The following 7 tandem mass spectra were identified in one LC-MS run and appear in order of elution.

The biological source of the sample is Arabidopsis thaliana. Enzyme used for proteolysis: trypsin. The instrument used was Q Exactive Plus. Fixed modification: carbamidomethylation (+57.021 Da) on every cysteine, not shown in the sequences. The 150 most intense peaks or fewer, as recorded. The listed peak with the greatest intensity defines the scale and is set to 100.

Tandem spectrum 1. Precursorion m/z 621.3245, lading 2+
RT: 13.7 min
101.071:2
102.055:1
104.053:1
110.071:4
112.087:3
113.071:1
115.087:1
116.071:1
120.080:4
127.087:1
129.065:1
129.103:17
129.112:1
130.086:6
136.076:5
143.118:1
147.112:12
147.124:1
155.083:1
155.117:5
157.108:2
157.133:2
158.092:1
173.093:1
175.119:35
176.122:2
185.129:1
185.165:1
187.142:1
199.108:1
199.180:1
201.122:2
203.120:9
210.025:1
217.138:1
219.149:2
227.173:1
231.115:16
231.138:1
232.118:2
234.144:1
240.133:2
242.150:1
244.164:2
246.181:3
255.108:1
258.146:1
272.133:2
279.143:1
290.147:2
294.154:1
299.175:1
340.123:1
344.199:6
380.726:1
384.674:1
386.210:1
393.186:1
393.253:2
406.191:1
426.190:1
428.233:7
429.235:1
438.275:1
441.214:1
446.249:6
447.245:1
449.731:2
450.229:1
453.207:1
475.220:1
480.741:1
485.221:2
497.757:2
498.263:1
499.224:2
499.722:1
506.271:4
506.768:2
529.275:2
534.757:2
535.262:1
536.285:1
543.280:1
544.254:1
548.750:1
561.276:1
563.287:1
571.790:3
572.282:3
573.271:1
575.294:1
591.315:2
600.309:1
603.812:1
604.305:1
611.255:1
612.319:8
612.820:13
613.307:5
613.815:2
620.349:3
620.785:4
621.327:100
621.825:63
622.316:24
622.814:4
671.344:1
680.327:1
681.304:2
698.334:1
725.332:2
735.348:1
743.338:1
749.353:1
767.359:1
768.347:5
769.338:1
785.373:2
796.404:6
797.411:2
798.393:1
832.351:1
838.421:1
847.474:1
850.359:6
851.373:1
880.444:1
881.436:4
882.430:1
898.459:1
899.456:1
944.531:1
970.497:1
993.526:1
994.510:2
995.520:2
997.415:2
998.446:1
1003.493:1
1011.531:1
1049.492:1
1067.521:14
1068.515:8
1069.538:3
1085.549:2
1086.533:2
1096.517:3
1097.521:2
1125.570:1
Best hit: VMILSHDRDR, 0.99
Modified residues: none; Calculated monoisotopic mass: 1240.6346 Da; Bond coverage: 9 of 9
Marked peaks: 104.05: M immonium; 110.07: H immonium; 112.09: R-NH3 immonium; 129.11: R immonium; 157.11: y1-H2O; 158.09: y1-NH3; 175.12: y1; 176.12: y1 M+1; 199.18: internal-IL-CO; 201.12: internal-LS; 203.12: a2; 227.17: internal-IL; 231.12: b2; 232.12: b2 M+1; 272.13: y2-H2O; 290.15: y2; 340.12: internal-SHD; 344.20: b3; 384.67: y6-NH3(2+); 393.19: y6(2+); 428.23: y3-H2O; 429.24: y3-H2O M+1; 441.21: y7-NH3(2+); 446.25: y3; 449.73: y7(2+); 450.23: y7(2+) M+1; 453.21: internal-LSHD; 497.76: y8-NH3(2+); 498.26: y8-NH3(2+) M+1; 506.27: y8(2+); 506.77: y8(2+) M+1; 544.25: y4-NH3; 561.28: y4; 563.29: y9-NH3(2+); 571.79: y9(2+); 612.32: precursor-H2O(2+); 612.82: precursor-NH3(2+); 621.33: precursor(2+); 621.83: precursor(2+) M+1; 680.33: y5-H2O; 681.30: y5-NH3; 698.33: y5; 767.36: y6-H2O; 768.35: y6-NH3; 785.37: y6; 796.40: b7; 797.41: b7 M+1; 880.44: y7-H2O; 881.44: y7-NH3; 898.46: y7; 899.46: y7 M+1; 993.53: y8-H2O; 994.51: y8-NH3; 995.52: y8-NH3 M+1; 1011.53: y8; 1067.52: b9; 1068.52: b9 M+1
Further peaks fit a co-eluting peptide: GDRKDYDFVK (2+), giving 147.11: y1; 246.18: y2; 393.25: y3; 572.28: b5; 671.34: y5; 735.35: b6

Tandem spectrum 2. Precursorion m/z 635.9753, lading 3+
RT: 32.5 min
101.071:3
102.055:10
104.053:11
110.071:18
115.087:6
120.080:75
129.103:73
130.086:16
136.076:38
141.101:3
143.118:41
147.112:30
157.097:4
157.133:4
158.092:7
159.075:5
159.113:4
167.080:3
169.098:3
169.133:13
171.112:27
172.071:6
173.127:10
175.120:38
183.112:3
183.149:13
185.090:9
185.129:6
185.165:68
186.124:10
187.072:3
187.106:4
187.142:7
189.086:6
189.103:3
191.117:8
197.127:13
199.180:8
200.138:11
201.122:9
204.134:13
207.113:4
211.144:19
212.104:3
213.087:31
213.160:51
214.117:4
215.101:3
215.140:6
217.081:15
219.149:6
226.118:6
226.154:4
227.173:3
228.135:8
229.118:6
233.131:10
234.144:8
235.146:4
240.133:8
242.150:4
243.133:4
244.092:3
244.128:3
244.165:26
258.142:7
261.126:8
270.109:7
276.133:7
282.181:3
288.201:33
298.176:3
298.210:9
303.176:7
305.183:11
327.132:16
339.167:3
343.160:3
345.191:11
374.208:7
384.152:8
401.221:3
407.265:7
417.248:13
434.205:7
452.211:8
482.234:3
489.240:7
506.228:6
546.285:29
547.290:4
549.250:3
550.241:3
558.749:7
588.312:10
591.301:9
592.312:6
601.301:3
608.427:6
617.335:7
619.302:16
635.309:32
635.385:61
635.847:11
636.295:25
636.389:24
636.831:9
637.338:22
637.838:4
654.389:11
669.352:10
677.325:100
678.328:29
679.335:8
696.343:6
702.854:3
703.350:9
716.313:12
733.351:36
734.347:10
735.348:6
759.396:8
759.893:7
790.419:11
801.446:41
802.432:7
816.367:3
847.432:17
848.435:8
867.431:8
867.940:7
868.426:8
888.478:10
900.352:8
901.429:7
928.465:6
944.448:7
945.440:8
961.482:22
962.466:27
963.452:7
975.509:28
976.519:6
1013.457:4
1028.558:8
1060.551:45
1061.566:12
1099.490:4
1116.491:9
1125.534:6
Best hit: KTM[+15.9949]EINPDNGIMEELR, 0.99
Modified residues: oxidation on M3; Calculated monoisotopic mass: 1904.8972 Da; Bond coverage: 11 of 15
Marked peaks: 102.06: E immonium; 104.05: M immonium; 158.09: y1-NH3; 175.12: y1; 288.20: y2; 339.17: y5(2+); 384.15: internal-PDNG; 417.25: y3; 506.23: b4; 546.29: y4; 547.29: y4 M+1; 550.24: b10-NH3(2+); 558.75: b10(2+); 601.30: b5-H2O; 619.30: b5; 669.35: b6-CH4SO; 677.33: y5; 678.33: y5 M+1; 679.34: y5 M+2; 716.31: b6-NH3; 733.35: b6; 790.42: y6; 847.43: y7; 848.44: y7 M+1; 944.45: y8-NH3; 945.44: b8; 961.48: y8; 1099.49: b10-NH3; 1116.49: b10

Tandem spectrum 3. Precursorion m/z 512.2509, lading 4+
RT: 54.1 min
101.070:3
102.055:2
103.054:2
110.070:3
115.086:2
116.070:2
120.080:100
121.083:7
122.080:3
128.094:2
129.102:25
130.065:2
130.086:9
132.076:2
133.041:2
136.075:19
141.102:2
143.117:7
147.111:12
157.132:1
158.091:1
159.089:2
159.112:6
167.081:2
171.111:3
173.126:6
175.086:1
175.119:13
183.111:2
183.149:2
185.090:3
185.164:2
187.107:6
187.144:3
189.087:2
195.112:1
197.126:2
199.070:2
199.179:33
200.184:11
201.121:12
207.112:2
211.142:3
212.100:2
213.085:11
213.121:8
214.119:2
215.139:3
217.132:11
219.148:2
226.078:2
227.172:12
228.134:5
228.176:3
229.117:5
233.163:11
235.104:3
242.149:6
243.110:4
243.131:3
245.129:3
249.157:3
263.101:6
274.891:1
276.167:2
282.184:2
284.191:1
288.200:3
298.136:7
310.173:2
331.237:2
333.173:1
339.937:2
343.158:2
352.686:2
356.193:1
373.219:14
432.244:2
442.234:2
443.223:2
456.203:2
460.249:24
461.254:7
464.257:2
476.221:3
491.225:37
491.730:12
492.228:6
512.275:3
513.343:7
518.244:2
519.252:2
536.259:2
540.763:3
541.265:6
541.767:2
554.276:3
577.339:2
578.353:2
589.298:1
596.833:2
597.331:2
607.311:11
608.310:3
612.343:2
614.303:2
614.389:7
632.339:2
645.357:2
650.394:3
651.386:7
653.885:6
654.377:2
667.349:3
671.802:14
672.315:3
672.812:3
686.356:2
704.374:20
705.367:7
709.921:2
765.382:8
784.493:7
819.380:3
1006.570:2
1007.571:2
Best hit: RRGDFFSDVFDPFSPTR, 0.99
Modified residues: none; Calculated monoisotopic mass: 2044.9755 Da; Bond coverage: 10 of 16; Source protein: 23.6 kDa heat shock protein, mitochondrial (HSP23.6, Q96331); Species: Arabidopsis thaliana
Marked peaks: 120.08: F immonium; 121.08: F immonium M+1; 158.09: y1-NH3; 175.12: y1; 243.13: b4(2+); 276.17: y2; 352.69: y6(2+); 356.19: y3-NH3; 373.22: y3; 442.23: y4-H2O; 443.22: y4-NH3; 460.25: y4; 461.25: y4 M+1; 476.22: internal-RGDF; 491.23: b8(2+); 491.73: b8(2+) M+1; 492.23: b8(2+) M+2; 540.76: b9(2+); 589.30: y5-H2O; 607.31: y5; 608.31: y5 M+1; 614.30: b10(2+); 671.80: b11(2+); 686.36: y6-H2O; 704.37: y6

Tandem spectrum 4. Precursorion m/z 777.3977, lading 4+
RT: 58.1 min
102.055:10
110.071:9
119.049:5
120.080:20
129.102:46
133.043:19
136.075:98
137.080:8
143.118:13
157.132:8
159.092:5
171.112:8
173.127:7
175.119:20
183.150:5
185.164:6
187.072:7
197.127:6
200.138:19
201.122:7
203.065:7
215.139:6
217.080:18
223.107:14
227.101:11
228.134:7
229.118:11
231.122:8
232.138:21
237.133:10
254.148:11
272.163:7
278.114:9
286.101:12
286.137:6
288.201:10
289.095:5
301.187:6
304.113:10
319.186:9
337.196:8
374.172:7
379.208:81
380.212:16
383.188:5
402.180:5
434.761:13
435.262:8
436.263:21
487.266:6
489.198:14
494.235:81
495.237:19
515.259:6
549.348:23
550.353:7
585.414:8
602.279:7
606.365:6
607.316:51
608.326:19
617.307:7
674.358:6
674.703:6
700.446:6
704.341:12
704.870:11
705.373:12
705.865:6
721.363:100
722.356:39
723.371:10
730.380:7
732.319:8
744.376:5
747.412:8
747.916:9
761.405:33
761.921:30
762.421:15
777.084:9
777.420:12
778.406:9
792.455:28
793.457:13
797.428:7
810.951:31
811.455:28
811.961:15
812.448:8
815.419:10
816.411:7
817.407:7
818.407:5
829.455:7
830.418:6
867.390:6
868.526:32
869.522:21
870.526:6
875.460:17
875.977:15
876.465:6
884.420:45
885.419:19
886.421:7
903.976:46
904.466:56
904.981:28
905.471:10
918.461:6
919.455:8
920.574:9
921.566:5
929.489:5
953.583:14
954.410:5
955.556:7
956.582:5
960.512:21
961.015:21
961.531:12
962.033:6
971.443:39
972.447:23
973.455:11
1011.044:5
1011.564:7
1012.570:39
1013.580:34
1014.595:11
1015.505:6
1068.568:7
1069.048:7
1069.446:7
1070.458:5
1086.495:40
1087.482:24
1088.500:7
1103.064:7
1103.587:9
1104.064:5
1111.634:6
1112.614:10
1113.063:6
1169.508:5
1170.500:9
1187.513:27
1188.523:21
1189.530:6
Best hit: AKHVLGWKPEFDLVEGLTDSYNLDFGR, 0.99
Modified residues: none; Calculated monoisotopic mass: 3105.5560 Da; Bond coverage: 21 of 26
Marked peaks: 102.06: E immonium; 110.07: H immonium; 120.08: F immonium; 136.08: Y immonium; 137.08: Y immonium M+1; 143.12: internal-LG-CO; 159.09: W immonium; 171.11: internal-LG; 175.12: y1; 187.07: internal-EG; 197.13: internal-LT-H2O; 200.14: b2; 201.12: internal-DL-CO; 203.07: internal-DS; 215.14: internal-LT; 217.08: internal-TD; 227.10: internal-PE; 228.13: internal-NL; 229.12: internal-DL; 232.14: y2; 237.13: internal-HV; 278.11: internal-YN; 286.10: internal-TDS-H2O; 286.14: internal-VEG; 304.11: internal-TDS; 319.19: b3-H2O; 337.20: b3; 374.17: internal-PEF; 379.21: y3; 380.21: y3 M+1; 436.26: b4; 489.20: internal-PEFD; 494.24: y4; 495.24: y4 M+1; 549.35: b5; 550.35: b5 M+1; 602.28: internal-PEFDL; 606.37: b6; 607.32: y5; 674.36: b18(3+); 704.34: y6-NH3; 704.87: b12(2+); 705.37: b12(2+) M+1; 721.36: y6; 761.41: b13(2+); 792.46: b7; 793.46: b7 M+1; 810.95: b14(2+); 811.46: b14(2+) M+1; 811.96: b14(2+) M+2; 867.39: y7-NH3; 875.46: b15(2+); 884.42: y7; 885.42: y7 M+1; 886.42: y7 M+2; 903.98: b16(2+); 954.41: y8-NH3; 960.51: b17(2+); 961.02: b17(2+) M+1; 971.44: y8; 972.45: y8 M+1; 973.46: y8 M+2; 1011.04: b18(2+); 1068.57: b19(2+); 1069.45: y9-NH3; 1070.46: y9-NH3 M+1; 1086.50: y9; 1103.06: b20-H2O(2+); 1169.51: y10-H2O; 1170.50: y10-NH3; 1187.51: y10; 1188.52: y10 M+1; 1189.53: y10 M+2

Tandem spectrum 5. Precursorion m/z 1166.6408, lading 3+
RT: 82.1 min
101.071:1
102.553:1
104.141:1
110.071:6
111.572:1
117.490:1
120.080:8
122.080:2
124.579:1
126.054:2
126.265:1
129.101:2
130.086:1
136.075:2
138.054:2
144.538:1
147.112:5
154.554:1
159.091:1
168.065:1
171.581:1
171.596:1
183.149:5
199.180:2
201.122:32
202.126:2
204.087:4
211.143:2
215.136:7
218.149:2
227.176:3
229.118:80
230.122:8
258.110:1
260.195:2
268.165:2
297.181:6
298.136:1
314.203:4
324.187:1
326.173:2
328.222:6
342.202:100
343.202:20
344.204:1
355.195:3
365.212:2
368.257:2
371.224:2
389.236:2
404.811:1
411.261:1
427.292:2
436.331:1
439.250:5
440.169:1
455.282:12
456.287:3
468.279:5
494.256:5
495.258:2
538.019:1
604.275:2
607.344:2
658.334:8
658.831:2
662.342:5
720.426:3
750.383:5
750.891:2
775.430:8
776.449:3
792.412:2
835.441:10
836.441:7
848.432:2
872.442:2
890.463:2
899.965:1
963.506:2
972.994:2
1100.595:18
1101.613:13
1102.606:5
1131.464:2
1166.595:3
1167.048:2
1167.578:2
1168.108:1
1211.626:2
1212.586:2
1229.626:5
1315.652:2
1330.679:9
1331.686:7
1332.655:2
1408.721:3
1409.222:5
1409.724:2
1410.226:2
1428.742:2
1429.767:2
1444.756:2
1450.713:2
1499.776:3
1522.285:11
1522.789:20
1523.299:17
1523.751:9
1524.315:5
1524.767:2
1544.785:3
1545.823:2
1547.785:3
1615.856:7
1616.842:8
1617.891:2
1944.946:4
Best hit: DIILPPAVEIIDNTQHIATLTEPIDLCIELK, 0.90
Modified residues: only the fixed ones; Calculated monoisotopic mass: 3496.8739 Da; Bond coverage: 15 of 30; Source protein: DNA-directed RNA polymerase subunit alpha (rpoA, P56762); Species: Arabidopsis thaliana
Marked peaks: 101.07: Q immonium; 110.07: H immonium; 129.10: y1-H2O; 130.09: y1-NH3; 147.11: y1; 183.15: internal-LP-CO; 201.12: a2; 202.13: a2 M+1; 211.14: internal-LP; 215.14: internal-TL; 229.12: b2; 230.12: b2 M+1; 260.20: y2; 268.17: internal-PAV; 314.20: a3; 324.19: b3-H2O; 342.20: b3; 343.20: b3 M+1; 344.20: b3 M+2; 365.21: internal-PPAV; 371.22: y3-H2O; 389.24: y3; 439.25: internal-PIDL; 455.28: b4; 456.29: b4 M+1; 494.26: internal-PPAVE; 495.26: internal-PPAVE M+1; 607.34: internal-PPAVEI; 662.34: y5; 720.43: b7; 775.43: y6; 872.44: y7-H2O; 890.46: y7; 1100.60: y9; 1211.63: y10-H2O; 1212.59: y10-NH3; 1229.63: y10; 1330.68: y11; 1331.69: y11 M+1; 1522.29: y27(2+); 1522.79: y27(2+) M+1; 1523.30: y27(2+) M+2; 1544.79: y13; 1615.86: y14

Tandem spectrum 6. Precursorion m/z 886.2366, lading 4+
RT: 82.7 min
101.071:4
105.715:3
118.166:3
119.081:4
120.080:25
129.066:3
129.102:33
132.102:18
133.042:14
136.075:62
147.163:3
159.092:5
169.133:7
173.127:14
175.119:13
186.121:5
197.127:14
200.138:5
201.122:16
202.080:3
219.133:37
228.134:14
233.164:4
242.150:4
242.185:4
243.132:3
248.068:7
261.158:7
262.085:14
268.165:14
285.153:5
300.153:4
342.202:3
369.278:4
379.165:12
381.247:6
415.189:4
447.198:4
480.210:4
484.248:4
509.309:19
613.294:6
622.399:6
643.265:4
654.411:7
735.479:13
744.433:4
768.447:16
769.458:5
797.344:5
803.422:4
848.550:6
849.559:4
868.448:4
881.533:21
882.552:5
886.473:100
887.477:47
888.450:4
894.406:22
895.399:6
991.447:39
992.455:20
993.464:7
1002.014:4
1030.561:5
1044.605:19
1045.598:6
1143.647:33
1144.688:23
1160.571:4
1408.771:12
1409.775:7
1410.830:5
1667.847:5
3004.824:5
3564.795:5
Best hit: LKALDLNLYVPVALQLLLTCGKNPPPGYTCSI, 0.90
Modified residues: only the fixed ones; Calculated monoisotopic mass: 3540.9088 Da; Bond coverage: 14 of 31
Marked peaks: 101.07: Q immonium; 132.10: y1; 133.04: C(cam) immonium; 136.08: Y immonium; 169.13: internal-VP-CO; 186.12: internal-GK; 197.13: internal-VP; 200.14: internal-KA; 201.12: y2-H2O; 219.13: y2; 228.13: internal-LN; 242.15: internal-LQ; 242.19: b2; 248.07: internal-CS; 262.09: internal-TC; 268.17: internal-PVA; 300.15: internal-ALD; 342.20: internal-LDL; 379.17: y3; 381.25: internal-PVAL; 447.20: internal-TCGK; 480.21: y4; 509.31: internal-PVALQ; 613.29: internal-PPPGYT; 643.27: y5; 654.41: b6; 768.45: b7; 797.34: y7; 881.53: b8; 894.41: y8; 991.45: y9; 992.46: y9 M+1; 993.46: y9 M+2; 1044.61: b9; 1410.83: b13

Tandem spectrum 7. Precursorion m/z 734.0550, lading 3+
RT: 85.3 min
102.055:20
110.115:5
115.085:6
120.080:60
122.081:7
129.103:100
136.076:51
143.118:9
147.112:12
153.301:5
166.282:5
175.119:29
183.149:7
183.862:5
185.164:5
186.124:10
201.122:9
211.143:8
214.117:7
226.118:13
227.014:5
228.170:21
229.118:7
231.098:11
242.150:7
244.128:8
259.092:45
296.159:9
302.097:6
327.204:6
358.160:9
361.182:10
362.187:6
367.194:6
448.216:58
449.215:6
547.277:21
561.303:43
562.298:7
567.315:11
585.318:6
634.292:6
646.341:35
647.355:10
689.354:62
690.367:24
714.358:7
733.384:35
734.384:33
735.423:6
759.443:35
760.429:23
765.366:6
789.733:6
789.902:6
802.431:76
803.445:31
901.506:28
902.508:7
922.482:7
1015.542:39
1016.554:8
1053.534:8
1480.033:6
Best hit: EEVKVEVEDKNVLQISGER, 0.99
Modified residues: none; Calculated monoisotopic mass: 2199.1383 Da; Bond coverage: 12 of 18
Marked peaks: 102.06: a1; 175.12: y1; 186.12: internal-NV-CO; 201.12: internal-IS; 214.12: internal-NV; 228.17: internal-VK; 229.12: internal-EV; 231.10: a2; 242.15: internal-LQ; 244.13: internal-DK; 259.09: b2; 327.20: internal-NVL; 358.16: b3; 361.18: y3; 448.22: y4; 449.22: y4 M+1; 561.30: y5; 567.32: b5-H2O; 585.32: b5; 689.35: y6; 714.36: b6; 802.43: y7; 901.51: y8; 902.51: y8 M+1; 1015.54: y9; 1016.55: y9 M+1